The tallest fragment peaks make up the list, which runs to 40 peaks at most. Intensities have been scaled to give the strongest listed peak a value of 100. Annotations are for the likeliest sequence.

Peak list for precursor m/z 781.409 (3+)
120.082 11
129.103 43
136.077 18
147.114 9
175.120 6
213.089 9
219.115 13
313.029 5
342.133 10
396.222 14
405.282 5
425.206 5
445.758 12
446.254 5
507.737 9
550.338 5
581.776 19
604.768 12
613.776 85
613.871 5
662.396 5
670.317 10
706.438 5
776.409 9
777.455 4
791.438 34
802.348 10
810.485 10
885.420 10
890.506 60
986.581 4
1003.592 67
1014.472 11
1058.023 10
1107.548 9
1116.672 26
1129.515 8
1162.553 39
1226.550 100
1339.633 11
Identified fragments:
mz,ion
147.114,y1+
425.206,y3+
885.420,y7+
1014.472,y8+
507.737,y8++
1226.550,y10+
613.776,y10++
1339.633,y11+
670.317,y11++
1058.023,y18++
662.396,b6+
791.438,b7+
396.222,b7++
890.506,b8+
445.758,b8++
1003.592,b9+
1116.672,b10+
129.103,y1-H2O+
1162.553,y10-CH4SO+
581.776,y10-CH4SO++
604.768,y10-H2O++
213.089,int. PD
342.133,int. PDE
120.082,F immonium
136.077,Y immonium
Rank 1: KVSFTVEVLLPDEGM[Oxidation]QKYDK
Confidence: 99%
Lower-ranked matches: none
Mods: oxidation on M15
Chemical formula: C105H168N24O34S
Calculated monoisotopic mass: 2341.1875 Da
Bond coverage: 10 of 19
Source protein: SEC14-like protein 3 (SEC14L3, Q9UDX4)
Position in protein: 376-395
Protein's organism: Homo sapiens
Observed mass: 2341.205 Da
Order not shown by the fragments: K1-V2, S3-V6, P11-D12, G14-K17, Y18-D19

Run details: The sample derives from Homo sapiens. The peptides result from digestion with trypsin. Fragmentation was carried out by HCD.